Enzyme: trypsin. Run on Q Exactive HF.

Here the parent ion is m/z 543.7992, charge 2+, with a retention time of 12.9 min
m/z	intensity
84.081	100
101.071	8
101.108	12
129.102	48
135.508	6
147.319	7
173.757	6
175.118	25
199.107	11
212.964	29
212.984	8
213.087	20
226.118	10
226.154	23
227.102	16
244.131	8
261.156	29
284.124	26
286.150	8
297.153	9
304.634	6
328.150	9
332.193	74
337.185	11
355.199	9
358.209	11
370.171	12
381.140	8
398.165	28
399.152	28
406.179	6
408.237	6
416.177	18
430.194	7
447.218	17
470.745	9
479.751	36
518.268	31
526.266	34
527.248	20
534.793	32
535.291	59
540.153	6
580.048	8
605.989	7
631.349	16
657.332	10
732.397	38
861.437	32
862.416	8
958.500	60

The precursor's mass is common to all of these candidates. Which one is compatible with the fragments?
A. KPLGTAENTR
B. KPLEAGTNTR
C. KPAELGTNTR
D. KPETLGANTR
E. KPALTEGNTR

Final answer: D, KPETLGANTR. Matched b and y ions per candidate: 5 for A, 5 for B, 5 for C, 9 for D and 5 for E.

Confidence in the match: 0.99
Annotated peaks:
175.12,y1 +R
518.27,y5
631.35,y6 +L
732.40,y7 +T
861.44,y8 +E
958.50,y9 +P
479.75,y9²⁺
226.15,b2 +KP
355.20,b3 +E
470.75,y9-H2O²⁺
337.19,b3-H2O
101.11,a1
534.79,prec-H2O²⁺
535.29,prec-NH3²⁺
328.15,internal PET
84.08,immonium K-NH3